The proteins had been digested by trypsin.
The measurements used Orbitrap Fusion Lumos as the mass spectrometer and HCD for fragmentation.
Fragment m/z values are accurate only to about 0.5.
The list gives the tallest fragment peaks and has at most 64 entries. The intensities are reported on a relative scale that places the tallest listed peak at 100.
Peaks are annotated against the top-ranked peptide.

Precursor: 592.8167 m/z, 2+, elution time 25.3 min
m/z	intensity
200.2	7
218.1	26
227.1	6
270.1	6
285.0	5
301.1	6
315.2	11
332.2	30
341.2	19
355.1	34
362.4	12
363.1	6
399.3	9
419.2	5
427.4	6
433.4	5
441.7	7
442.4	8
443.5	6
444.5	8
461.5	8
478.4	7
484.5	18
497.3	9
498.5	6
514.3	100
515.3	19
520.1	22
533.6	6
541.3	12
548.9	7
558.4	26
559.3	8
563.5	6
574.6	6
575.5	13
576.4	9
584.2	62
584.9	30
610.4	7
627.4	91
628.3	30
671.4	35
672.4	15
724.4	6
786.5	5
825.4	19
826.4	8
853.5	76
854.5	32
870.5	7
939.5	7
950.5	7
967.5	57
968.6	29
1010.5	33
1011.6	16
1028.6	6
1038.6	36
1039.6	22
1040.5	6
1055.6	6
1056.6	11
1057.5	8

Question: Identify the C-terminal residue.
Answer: K = lysine.

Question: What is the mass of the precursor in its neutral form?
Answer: Computed: 1183.619 Da. Method: (m/z − 1.00728) × 2.

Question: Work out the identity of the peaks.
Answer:
m/z 218.1: y2
m/z 332.2: y3
m/z 558.4: y5
m/z 671.4: y6
m/z 786.5: y7
m/z 1028.6: y9
m/z 270.1: b2
m/z 399.3: b3
m/z 514.3: b4
m/z 627.4: b5
m/z 724.4: b6
m/z 853.5: b7
m/z 967.5: b8
m/z 484.5: b8^2
m/z 1038.6: b9
m/z 520.1: b9^2
m/z 200.2: y2-H2O
m/z 315.2: y3-NH3
m/z 541.3: y5-NH3
m/z 497.3: b4-NH3
m/z 610.4: b5-NH3
m/z 950.5: b8-NH3
m/z 584.2: precursor-H2O^2
m/z 515.3: b4+i
m/z 559.3: y5+i
m/z 628.3: b5+i
m/z 672.4: y6+i
m/z 854.5: b7+i
m/z 968.6: b8+i
m/z 1039.6: b9+i

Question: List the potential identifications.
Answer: {"RLEDLPENAK": 0.99}

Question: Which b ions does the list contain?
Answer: b2, b3, b4, b5, b6, b7, b8 and b9.

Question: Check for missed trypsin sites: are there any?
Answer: Missed cleavage count: 1; located after R1.